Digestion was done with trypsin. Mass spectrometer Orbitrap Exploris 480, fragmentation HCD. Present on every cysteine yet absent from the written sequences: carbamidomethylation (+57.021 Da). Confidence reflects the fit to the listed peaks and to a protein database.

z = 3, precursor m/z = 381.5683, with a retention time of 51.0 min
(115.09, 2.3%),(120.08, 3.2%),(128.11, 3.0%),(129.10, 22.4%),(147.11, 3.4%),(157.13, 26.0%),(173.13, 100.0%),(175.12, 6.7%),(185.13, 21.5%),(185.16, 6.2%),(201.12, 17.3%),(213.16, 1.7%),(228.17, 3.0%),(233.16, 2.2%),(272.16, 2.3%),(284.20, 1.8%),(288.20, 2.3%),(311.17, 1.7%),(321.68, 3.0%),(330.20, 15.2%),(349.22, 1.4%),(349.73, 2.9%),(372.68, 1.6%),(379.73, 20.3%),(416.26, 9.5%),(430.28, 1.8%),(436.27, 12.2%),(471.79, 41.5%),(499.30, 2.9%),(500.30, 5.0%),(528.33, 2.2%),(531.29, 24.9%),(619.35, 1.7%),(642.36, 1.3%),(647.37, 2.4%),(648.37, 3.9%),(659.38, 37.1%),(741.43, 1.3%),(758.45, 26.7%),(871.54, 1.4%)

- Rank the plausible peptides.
  SLALVKDQLR
Certainty: 99%

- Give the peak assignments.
  157.13 (int. LA-CO), 173.13 (a2), 175.12 (y1), 185.13 (int. LA), 185.16 (int. LV-CO), 201.12 (b2), 213.16 (int. LV), 228.17 (int. VK), 272.16 (b3), 284.20 (int. ALV), 288.20 (y2), 321.68 (y5-NH3++), 330.20 (y5++), 379.73 (y6++), 416.26 (y3), 436.27 (y7++), 471.79 (y8++), 528.33 (y9++), 531.29 (y4), 642.36 (y5-NH3), 659.38 (y5), 741.43 (y6-NH3), 758.45 (y6), 871.54 (y7)

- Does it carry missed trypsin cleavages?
  Total missed: 1 (after K6).